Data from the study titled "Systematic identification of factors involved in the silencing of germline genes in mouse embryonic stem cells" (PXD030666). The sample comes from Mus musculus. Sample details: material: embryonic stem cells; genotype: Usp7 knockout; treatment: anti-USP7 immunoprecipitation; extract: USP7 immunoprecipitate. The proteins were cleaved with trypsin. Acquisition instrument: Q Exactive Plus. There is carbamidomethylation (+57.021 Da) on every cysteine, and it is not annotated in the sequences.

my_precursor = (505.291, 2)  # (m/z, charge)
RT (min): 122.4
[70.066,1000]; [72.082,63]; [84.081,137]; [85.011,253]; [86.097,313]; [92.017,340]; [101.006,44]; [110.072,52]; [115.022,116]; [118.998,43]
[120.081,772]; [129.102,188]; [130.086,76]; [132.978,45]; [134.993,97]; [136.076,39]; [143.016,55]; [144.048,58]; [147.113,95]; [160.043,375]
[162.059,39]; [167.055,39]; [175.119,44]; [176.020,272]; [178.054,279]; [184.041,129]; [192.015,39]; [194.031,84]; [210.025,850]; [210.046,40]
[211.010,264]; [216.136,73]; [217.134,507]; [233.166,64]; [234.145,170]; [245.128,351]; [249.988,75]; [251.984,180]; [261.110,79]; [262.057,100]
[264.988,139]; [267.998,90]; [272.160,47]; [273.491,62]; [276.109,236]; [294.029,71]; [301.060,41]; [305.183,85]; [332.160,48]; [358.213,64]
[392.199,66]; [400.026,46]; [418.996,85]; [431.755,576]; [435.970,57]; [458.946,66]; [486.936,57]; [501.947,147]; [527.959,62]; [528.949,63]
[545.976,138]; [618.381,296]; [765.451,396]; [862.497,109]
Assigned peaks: [(147.113, "y1"), (234.145, "y2"), (305.183, "y3"), (618.381, "y6"), (765.451, "y7"), (862.497, "y8"), (431.755, "y8++"), (245.128, "b2"), (392.199, "b3"), (129.102, "y1-H2O"), (130.086, "y1-NH3"), (216.136, "y2-H2O"), (217.134, "a2"), (272.160, "int. SLA"), (358.213, "int. PFI"), (70.066, "Imm-P"), (84.081, "Imm-K-NH3"), (86.097, "Imm-L/I"), (120.081, "Imm-F")]
Likeliest peptide: FPFISLASK
Confidence: very high
Mods: none; Elemental formula: C50H76N10O12; Theoretical neutral mass: 1008.5644 Da; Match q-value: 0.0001; Protein: Signal-induced proliferation-associated 1-like protein 1 (Sipa1l1, Q8C0T5); Organism: Mus musculus; Precursor neutral mass: 1008.567 Da